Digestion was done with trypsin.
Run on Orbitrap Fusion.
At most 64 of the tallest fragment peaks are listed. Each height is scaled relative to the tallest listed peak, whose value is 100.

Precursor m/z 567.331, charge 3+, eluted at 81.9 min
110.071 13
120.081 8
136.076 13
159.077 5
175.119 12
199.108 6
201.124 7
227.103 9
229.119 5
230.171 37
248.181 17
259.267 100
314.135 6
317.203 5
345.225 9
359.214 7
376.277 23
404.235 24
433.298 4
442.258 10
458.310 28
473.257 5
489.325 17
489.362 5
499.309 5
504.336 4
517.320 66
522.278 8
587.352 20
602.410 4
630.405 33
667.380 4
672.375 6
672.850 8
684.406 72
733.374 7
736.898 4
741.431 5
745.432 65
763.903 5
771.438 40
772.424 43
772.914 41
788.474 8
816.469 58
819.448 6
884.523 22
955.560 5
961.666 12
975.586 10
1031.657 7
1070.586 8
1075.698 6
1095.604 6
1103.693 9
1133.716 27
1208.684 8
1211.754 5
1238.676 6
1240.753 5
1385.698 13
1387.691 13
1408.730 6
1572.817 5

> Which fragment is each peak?
175.119  y1
345.225  y3
458.310  y4
587.352  y5
684.406  y6
771.438  y7
884.523  y8
955.560  y9
1070.586  y10
317.203  b1
404.235  b2
517.320  b3
630.405  b4
745.432  b5
816.469  b6
667.380  y6-17
499.309  b3-18
489.325  a3
602.410  a4
788.474  a6
199.108  internal PE-28
201.124  internal SL
227.103  internal PE
229.119  internal LN(deam)
314.135  internal SPE
230.171  cleaved tag

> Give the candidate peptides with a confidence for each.
(tmt)-SSLLN(deam)AISPELGLR (confidence 99%)

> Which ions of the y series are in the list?
y1, y3, y4, y5, y6, y7, y8, y9 and y10.

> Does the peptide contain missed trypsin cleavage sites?
No site was missed.

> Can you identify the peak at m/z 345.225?
It is y3 at m/z 345.225: the last 3 residues (GLR), charge 1+.